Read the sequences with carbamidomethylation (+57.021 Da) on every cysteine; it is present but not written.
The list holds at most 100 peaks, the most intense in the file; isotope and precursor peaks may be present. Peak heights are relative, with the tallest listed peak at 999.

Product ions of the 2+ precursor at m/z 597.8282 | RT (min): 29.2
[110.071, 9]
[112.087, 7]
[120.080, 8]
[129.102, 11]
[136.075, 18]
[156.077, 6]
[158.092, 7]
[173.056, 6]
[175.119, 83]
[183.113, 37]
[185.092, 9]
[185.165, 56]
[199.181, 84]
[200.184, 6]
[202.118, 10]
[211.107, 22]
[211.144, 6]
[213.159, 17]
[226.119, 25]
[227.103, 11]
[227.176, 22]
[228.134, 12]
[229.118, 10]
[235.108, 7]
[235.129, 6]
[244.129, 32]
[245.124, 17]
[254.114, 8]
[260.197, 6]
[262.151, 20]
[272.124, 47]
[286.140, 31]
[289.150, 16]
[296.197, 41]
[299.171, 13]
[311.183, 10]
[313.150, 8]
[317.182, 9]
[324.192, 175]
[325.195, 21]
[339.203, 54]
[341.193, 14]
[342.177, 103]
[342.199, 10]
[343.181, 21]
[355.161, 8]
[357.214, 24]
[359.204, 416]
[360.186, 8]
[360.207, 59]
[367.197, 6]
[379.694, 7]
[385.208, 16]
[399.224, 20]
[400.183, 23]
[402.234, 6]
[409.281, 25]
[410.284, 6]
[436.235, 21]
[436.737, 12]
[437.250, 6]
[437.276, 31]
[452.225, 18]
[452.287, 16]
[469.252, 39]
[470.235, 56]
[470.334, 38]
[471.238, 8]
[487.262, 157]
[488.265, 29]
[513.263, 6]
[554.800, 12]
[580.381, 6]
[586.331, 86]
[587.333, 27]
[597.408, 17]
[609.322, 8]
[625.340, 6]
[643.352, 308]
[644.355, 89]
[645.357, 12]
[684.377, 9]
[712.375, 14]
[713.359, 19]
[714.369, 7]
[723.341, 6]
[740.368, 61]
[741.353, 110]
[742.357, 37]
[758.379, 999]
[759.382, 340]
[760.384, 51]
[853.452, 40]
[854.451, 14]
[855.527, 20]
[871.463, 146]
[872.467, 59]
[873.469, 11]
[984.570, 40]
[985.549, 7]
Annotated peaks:
Imm-R-NH3: 112.087
y1-NH3: 158.092
y1: 175.119
a2: 183.113
int. PS: 185.092
int. LL-CO: 199.181
int. LL-CO M+1: 200.184
b2: 211.107
int. PL: 211.144
int. LL: 227.176
int. PSS-H2O: 254.114
int. PSS: 272.124
a3: 296.197
int. PNT: 313.150
b3: 324.192
b3 M+1: 325.195
y7 2+: 379.694
int. LPSS: 385.208
int. SPNT: 400.183
a4: 409.281
a4 M+1: 410.284
y8 2+: 436.235
y8 2+ M+1: 436.737
b4: 437.276
y4-H2O: 469.252
y4-NH3: 470.235
y4-NH3 M+1: 471.238
y4: 487.262
y4 M+1: 488.265
y7-H2O: 740.368
y7-NH3: 741.353
y7-NH3 M+1: 742.357
y7: 758.379
y7 M+1: 759.382
y7 M+2: 760.384
y8-H2O: 853.452
y8-H2O M+1: 854.451
y8: 871.463
y8 M+1: 872.467
y8 M+2: 873.469
Possible sequences:
1. (ac)-APLLPSSPNTR (confidence 0.55)
2. (ac)-APLLPSPSNTR (confidence 0.20)
Neutral mass: 1193.642 Da

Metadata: Enzyme used for proteolysis: trypsin. What were the spectra measured on? Q Exactive.